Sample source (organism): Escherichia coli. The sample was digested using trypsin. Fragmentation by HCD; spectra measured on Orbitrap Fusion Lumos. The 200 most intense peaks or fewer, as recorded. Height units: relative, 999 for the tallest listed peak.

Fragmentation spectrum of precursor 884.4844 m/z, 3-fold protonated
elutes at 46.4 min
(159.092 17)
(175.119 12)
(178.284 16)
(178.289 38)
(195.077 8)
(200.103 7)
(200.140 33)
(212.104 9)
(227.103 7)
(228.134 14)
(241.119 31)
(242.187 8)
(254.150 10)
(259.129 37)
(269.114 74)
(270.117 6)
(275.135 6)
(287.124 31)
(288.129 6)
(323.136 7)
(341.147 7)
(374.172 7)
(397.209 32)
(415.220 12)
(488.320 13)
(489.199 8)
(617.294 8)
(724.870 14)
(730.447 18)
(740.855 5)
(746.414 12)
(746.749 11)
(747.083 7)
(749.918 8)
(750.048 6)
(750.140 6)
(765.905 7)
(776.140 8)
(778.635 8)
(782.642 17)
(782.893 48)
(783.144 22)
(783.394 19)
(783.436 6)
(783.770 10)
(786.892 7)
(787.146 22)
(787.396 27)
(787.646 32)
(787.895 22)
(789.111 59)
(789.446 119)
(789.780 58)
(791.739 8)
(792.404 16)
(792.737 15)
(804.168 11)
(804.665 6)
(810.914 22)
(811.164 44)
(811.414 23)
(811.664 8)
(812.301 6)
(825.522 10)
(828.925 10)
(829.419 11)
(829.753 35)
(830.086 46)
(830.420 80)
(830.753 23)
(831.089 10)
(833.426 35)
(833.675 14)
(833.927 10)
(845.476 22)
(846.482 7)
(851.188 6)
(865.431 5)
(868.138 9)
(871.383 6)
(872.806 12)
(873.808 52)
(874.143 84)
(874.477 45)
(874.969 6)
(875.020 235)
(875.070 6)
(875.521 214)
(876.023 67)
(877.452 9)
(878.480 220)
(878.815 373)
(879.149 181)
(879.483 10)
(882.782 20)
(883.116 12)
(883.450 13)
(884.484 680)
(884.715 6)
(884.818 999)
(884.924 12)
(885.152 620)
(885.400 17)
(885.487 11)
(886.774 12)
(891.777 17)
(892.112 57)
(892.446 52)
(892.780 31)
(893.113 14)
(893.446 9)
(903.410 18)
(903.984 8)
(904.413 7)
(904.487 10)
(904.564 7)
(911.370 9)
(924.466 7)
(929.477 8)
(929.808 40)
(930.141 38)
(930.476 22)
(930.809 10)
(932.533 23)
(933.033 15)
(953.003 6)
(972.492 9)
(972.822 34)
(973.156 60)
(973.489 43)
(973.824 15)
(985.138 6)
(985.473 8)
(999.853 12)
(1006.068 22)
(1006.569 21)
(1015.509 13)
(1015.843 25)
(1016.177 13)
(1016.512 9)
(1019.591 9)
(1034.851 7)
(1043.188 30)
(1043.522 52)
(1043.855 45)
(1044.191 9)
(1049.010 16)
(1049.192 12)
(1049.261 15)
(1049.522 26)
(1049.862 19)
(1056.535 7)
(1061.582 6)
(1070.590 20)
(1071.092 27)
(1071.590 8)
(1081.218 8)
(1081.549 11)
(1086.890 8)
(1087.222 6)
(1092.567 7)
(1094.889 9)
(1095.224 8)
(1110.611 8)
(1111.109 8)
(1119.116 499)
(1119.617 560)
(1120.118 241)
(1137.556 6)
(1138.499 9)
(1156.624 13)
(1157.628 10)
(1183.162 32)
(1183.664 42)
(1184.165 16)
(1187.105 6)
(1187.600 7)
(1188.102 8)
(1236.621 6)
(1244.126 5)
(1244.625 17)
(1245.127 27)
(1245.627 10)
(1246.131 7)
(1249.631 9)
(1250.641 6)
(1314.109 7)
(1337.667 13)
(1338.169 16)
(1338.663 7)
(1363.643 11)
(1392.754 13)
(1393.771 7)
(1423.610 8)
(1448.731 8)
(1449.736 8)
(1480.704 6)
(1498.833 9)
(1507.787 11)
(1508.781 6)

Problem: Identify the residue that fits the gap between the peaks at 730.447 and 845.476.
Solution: A gap of 115.029 fits aspartate (D), residue mass 115.027.

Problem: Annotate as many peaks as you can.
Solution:
- 175.12: y1
- 488.32: y4
- 730.45: y6
- 845.48: y7
- 1156.62: y10
- 875.02: y15(2+)
- 932.53: y16(2+)
- 1006.07: y17(2+)
- 1070.59: y18(2+)
- 1119.12: y19(2+)
- 746.41: y19(3+)
- 1183.16: y20(2+)
- 789.11: y20(3+)
- 287.12: b2
- 415.22: b3
- 903.41: b7
- 903.98: b15(2+)
- 1061.58: y18-18(2+)
- 1110.61: y19-17(2+)
- 269.11: b2-18
- 397.21: b3-18
- 259.13: a2
- 878.48: parent-18(3+)
- 884.48: parent(3+)
- 227.10: int. PE
- 374.17: int. PEF
- 489.20: int. PEFD
- 270.12: b2-18+i
- 288.13: b2+i
- 746.75: y19(3+)+i
- 747.08: y19(3+)+2i
- 789.45: y20(3+)+i
- 789.78: y20(3+)+2i
- 846.48: y7+i
- 875.52: y15(2+)+i
- 876.02: y15(2+)+2i
- 878.82: parent-18(3+)+i
- 879.15: parent-18(3+)+2i
- 879.48: parent-18(3+)+3i
- 884.82: parent(3+)+i
- 885.15: parent(3+)+2i
- 885.49: parent(3+)+3i
- 904.41: b7+i
- 904.49: b15(2+)+i
- 933.03: y16(2+)+i
- 1006.57: y17(2+)+i
- 1071.09: y18(2+)+i
- 1071.59: y18(2+)+2i
- 1111.11: y19-17(2+)+i
- 1119.62: y19(2+)+i
- 1120.12: y19(2+)+2i
- 1157.63: y10+i
- 1183.66: y20(2+)+i
- 1184.17: y20(2+)+2i

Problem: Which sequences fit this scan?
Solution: E(+14.02)E(+14.02)KPEFDPILLRPVDDLELTVR
ID confidence: 90%